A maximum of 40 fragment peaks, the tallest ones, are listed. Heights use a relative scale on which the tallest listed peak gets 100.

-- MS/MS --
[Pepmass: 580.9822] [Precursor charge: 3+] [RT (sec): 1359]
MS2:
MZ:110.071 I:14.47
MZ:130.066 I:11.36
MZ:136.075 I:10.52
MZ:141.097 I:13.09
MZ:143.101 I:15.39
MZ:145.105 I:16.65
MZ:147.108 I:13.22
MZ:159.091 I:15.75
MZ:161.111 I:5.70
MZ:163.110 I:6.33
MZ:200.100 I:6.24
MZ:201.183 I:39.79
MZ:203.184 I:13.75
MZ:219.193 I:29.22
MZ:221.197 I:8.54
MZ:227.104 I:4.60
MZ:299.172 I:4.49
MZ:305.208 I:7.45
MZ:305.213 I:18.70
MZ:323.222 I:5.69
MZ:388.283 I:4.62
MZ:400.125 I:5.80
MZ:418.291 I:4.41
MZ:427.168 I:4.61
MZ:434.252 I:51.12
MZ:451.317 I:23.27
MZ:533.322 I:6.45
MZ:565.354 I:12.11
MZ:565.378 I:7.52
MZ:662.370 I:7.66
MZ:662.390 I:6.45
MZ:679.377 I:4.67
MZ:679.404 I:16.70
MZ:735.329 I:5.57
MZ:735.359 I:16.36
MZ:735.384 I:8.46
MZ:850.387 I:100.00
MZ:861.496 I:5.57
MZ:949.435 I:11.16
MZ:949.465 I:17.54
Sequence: [+304.2054]-EWDDVLNNK[+304.2054]
Match confidence: 99%
Theoretical neutral mass: 1739.9304 Da | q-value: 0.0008
Annotated peaks:
850.387	b4
434.252	b1
451.317	y1
305.213	whole tag
949.465	b5
679.404	y3
735.359	b3
159.091	W immonium
565.354	y2
662.370	y3-17

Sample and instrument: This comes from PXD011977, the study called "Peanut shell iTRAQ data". The sample was obtained from Arachis hypogaea. Sample details: run type: fraction series; material: shell; extract: high-pH reversed-phase peptide fraction; itraq channels: mixed treatment conditions. The enzyme used for digestion was trypsin. Acquisition was done on TripleTOF 5600.